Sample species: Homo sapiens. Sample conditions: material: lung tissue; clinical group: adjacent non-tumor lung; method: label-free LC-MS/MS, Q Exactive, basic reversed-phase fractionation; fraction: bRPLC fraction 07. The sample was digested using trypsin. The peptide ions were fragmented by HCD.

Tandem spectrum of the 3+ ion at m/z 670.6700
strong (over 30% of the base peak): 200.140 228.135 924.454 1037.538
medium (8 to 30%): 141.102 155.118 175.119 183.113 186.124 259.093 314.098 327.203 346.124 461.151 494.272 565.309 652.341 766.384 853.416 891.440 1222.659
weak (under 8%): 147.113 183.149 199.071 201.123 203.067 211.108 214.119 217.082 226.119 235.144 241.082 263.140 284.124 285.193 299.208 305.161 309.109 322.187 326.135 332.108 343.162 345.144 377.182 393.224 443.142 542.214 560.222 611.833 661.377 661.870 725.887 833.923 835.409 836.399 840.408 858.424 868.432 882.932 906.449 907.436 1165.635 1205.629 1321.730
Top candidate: NIDSEEVGKIASNSATAFR picked at isotope +1 (90%)
Chemical formula: C84H137N25O32 | Calculated mass: 2007.9861 Da | Intensity explained: 79% | Backbone bonds with an ion: 16 of 18 | Protein: Collagen alpha-3(VI) chain (COL6A3, P12111) | Protein's organism: Homo sapiens | Precursor neutral mass: 2008.988 Da (M+1 peak) | Stretches of unproven order: N1-I2, S4-E5
Annotated peaks: y1 (175.119); internal GK (186.124); internal SE-H2O (199.071); a2 (200.140); internal DS (203.067); b2-NH3 (211.108); internal SE (217.082); b2 (228.135); internal EE-H2O (241.082); internal EE (259.093); internal VGK (285.193); internal GKI (299.208); y2-NH3 (305.161); internal DSE-H2O (314.098); y2 (322.187); b3-NH3 (326.135); internal DSE (332.108); b3 (343.162); internal SEE (346.124); y3 (393.224); internal DSEE (461.151); y4 (494.272); b5-NH3 (542.214); y5 (565.309); y12++ (611.833); y6 (652.341); y14++ (725.887); y7 (766.384); y16++ (833.923); y8-H2O (835.409); y8-NH3 (836.399); y8 (853.416); y17-NH3++ (882.932); y17++ (891.440); y9-H2O (906.449); y9-NH3 (907.436); y9 (924.454); y10 (1037.538); y11 (1165.635); y12-NH3 (1205.629); y12 (1222.659); y13 (1321.730)